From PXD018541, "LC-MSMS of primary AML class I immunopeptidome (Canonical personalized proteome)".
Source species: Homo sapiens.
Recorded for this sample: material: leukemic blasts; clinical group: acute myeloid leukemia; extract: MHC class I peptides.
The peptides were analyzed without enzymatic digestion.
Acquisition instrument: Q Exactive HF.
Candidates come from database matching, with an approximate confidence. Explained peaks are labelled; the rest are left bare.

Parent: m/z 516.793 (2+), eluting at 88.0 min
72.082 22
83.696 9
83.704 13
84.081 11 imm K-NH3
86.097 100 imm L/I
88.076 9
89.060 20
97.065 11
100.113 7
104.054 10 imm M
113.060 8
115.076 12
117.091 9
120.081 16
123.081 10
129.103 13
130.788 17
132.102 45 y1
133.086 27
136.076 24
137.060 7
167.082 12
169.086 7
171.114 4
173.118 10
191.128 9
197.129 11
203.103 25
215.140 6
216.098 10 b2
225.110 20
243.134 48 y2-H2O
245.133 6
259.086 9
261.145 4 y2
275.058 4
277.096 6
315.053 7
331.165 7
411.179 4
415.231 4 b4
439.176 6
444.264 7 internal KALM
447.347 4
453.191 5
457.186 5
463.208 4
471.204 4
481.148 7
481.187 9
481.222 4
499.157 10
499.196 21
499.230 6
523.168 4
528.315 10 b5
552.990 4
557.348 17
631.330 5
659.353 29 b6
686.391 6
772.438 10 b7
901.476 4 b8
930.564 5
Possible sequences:
1. SQKALMLEL | 95%
Formula: C45H81N11O14S
Calculated mass: 1031.5685 Da
Explained intensity: 37%
Bond coverage: 6 of 8
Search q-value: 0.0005
Stretches of unproven order: S1-Q2, K3-A4